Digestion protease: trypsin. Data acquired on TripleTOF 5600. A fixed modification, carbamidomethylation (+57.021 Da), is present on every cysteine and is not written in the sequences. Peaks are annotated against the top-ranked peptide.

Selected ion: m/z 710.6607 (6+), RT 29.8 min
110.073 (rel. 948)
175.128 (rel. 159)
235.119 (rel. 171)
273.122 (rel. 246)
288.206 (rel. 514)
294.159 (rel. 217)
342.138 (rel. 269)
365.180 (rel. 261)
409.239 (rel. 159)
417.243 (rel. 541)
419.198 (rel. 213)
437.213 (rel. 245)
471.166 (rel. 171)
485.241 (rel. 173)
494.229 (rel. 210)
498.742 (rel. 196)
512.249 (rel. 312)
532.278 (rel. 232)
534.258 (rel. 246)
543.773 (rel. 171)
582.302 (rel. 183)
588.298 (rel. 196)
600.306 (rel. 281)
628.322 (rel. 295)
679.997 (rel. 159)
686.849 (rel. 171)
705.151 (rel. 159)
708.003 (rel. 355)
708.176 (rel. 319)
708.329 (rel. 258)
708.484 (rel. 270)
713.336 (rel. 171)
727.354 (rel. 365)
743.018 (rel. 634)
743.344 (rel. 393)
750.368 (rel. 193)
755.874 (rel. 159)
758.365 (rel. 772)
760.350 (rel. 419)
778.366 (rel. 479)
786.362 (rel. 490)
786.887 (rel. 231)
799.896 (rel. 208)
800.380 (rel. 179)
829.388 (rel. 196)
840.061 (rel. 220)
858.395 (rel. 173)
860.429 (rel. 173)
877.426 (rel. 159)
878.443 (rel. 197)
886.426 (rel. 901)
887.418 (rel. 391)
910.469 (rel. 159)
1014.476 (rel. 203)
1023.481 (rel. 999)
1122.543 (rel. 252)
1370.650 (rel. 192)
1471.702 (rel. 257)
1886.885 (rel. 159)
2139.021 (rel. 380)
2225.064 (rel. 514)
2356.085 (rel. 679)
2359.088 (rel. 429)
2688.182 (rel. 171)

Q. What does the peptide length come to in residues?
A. Residues: 40.

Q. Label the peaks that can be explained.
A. 288.206 -> y2 +IR, 417.243 -> y3 +E, 532.278 -> y4 +D, 758.365 -> y6 +PE, 829.388 -> y7 +A, 886.426 -> y8 +G, 1023.481 -> y9 +H, 512.249 -> y9++, 1122.543 -> y10 +V, 799.896 -> y15++, 713.336 -> y20+++, 2225.064 -> y21 +S, 2356.085 -> y22 +M, 858.395 -> y24+++ +GC, 437.213 -> b4, 494.229 -> b5 +G, 778.366 -> b7 +FH, 877.426 -> b8 +V, 1014.476 -> b9 +H, 628.322 -> b12++ +ALG, 1370.650 -> b13 +D, 1471.702 -> b14 +T, 786.887 -> b15++ +T, 419.198 -> b4-H2O, 760.350 -> b7-H2O, 498.742 -> b9-H2O++, 534.258 -> b10-H2O++, 727.354 -> b14-H2O++, 750.368 -> a7, 235.119 -> int(PH), 110.073 -> imm. H

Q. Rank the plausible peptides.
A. EGLHGFHVHALGDTTNGCMSTGPHFNPAGHVHGAPEDEIR
Conf.: 99%
Not ruled out: none in contention

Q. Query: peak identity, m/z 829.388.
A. For m/z 829.388, the assignment is y7: the last 7 residues (APEDEIR), charge 1+.

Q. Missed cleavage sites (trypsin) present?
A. It has none.